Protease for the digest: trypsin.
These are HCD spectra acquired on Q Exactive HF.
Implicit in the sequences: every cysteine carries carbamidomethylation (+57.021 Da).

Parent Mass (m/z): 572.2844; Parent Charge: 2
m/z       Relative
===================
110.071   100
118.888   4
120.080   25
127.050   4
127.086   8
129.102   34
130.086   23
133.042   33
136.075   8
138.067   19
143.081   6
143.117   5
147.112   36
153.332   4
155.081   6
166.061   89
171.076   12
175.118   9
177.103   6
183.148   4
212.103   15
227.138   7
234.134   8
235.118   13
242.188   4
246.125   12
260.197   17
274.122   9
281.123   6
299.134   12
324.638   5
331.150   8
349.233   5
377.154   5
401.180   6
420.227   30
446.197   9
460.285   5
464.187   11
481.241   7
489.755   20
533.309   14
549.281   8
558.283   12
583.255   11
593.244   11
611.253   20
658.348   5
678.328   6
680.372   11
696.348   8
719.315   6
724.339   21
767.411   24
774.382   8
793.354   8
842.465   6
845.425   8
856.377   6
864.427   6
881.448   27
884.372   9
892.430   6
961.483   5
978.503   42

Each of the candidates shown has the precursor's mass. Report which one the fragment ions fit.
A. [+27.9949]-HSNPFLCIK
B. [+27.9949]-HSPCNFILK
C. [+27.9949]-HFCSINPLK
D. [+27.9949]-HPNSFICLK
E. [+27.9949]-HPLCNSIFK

Candidate D. For the b and y ions, the match counts are 12 for A, 6 for B, 6 for C, 15 for D and 5 for E.

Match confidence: strong, 90%
Matched peaks: imm H (110.07) | b1 (166.06) | y8 (978.50) | y1 (147.11) | y1-18 (129.10) | imm C(cam) (133.04) | y3 (420.23) | y7 (881.45) | imm F (120.08) | y6 (767.41) | y1-17 (130.09) | b6 (724.34) | y8^2+ (489.76) | b5 (611.25) | a1 (138.07) | y2 (260.20) | internal-PN (212.10) | y4 (533.31) | a2 (235.12) | internal-IC-28 (246.13) | internal-PNS (299.13) | y5 (680.37) | b4 (464.19) | b5-18 (593.24) | b7 (884.37) | internal-IC (274.12) | a6 (696.35) | y8-17^2+ (481.24) | y7-17 (864.43) | a7 (856.38) | internal-PNSFIC (719.32) | internal-PNS-18 (281.12) | b3 (377.15) | y8-17 (961.48)